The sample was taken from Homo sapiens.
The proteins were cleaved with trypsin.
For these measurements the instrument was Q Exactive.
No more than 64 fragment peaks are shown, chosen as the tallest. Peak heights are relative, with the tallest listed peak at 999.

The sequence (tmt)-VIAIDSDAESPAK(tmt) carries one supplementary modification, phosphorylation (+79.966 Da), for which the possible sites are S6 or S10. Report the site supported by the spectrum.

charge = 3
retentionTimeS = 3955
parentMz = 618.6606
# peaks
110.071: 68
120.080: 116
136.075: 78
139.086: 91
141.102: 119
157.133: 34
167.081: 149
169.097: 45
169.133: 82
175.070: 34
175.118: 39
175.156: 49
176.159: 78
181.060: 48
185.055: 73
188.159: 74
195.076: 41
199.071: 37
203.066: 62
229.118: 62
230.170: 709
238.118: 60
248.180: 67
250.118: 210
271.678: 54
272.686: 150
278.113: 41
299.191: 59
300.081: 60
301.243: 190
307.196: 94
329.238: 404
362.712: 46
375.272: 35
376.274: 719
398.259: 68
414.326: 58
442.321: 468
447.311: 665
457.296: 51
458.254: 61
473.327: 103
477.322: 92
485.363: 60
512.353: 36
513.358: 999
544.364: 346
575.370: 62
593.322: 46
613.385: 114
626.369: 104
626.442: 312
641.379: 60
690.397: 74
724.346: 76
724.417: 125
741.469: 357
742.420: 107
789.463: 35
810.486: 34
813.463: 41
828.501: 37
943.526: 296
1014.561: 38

S10, not S6, is consistent with b6 at 828.501, b7 at 943.526 and b8 at 1014.561. Site = S10; peptide = (tmt)-VIAIDSDAES(ph)PAK(tmt).

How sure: 99%
Explained peaks: y1 376.274; y2 447.311; y3 544.364; y3^2 272.686; b1 329.238; b2 442.321; b3 513.358; b4 626.442; b5 741.469; b6 828.501; b7 943.526; b8 1014.561; y4-98 613.385; y4-98^2 307.196; y5-98 742.420; y6-98 813.463; b6-18 810.486; a1 301.243; a2 414.326; a3 485.363; internal-PA-28 141.102; internal-PA 169.097; internal-DS-28 175.070; internal-DS-18 185.055; internal-DS 203.066; internal-ID 229.118; cleaved tag 230.170